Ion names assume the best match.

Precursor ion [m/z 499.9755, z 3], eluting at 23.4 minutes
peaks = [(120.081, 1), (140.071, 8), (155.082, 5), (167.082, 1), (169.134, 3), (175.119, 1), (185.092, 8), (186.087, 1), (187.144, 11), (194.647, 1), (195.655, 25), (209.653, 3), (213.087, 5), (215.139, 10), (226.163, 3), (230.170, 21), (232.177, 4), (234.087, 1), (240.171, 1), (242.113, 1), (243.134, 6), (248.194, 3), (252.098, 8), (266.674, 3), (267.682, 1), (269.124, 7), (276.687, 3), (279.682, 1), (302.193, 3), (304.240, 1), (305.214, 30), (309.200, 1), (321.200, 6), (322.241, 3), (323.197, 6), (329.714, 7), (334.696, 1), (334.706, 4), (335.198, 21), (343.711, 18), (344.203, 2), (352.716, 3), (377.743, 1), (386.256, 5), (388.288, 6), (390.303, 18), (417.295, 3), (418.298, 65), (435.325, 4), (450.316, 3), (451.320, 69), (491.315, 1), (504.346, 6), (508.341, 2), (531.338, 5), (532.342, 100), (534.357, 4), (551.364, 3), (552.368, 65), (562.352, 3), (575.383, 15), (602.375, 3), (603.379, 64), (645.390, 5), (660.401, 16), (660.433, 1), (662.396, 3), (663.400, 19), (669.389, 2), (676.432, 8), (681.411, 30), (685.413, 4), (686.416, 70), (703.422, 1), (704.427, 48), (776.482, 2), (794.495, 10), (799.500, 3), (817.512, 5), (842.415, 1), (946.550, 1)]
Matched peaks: 532.342 is b2; 686.416 is b4-18; 451.320 is y1; 552.368 is y2; 418.298 is b1; 603.379 is b3; 704.427 is b4; 681.411 is y3; 305.214 is whole tag; 663.400 is y3-18; 390.303 is a1; 575.383 is a3; 187.144 is int(TL-28); 794.495 is y4; 215.139 is int(TL); 676.432 is a4; 243.134 is int(LE); 504.346 is a2; 817.512 is b5; 534.357 is y2-18; 276.687 is y2^2; 226.163 is y1^2; 799.500 is b5-18; 776.482 is y4-18; 946.550 is b6; 186.087 is int(NA); 267.682 is y2-18^2
Top hit: (+304.21)-INATLETK(+304.21)
Est. probability: 99%
Modified residues: a TMTpro tag on the N-terminus and a TMTpro tag on K8; Elemental formula: C54[13C]14H118N12[15N]4O20; Theoretical neutral mass: 1496.9059 Da; Share of listed intensity explained: 72%; Bond coverage: 7 of 7; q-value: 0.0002; Order not shown by the fragments: none

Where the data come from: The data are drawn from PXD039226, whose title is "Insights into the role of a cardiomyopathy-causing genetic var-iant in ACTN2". Species: Mus musculus. The study asks how the cardiomyopathy-causing Actn2 p.Met228Thr missense variant affects the developing heart, using homozygous mouse embryos, which die before birth. Ventricles from wild-type and homozygous E15.5 embryos (6 per group) were compared by TMT-labelled quantitative proteomics, multiplexed in a single run. E15.5 ventricular samples prepared and TMTpro 16-plex labelled with the EasyPep mini MS sample prep kit; LC-MS/MS on a Q Exactive HF; Proteome Discoverer 2.2 search against UniProt at 5% FDR. Sample details: strain: C57BL/6J; material: embryonic heart ventricle; time: embryonic day 15.5; multiplexed genotypes: wild type and homozygous Actn2 p.Met228Thr (6 each). Digestion was done with trypsin. Data acquired on Q Exactive HF.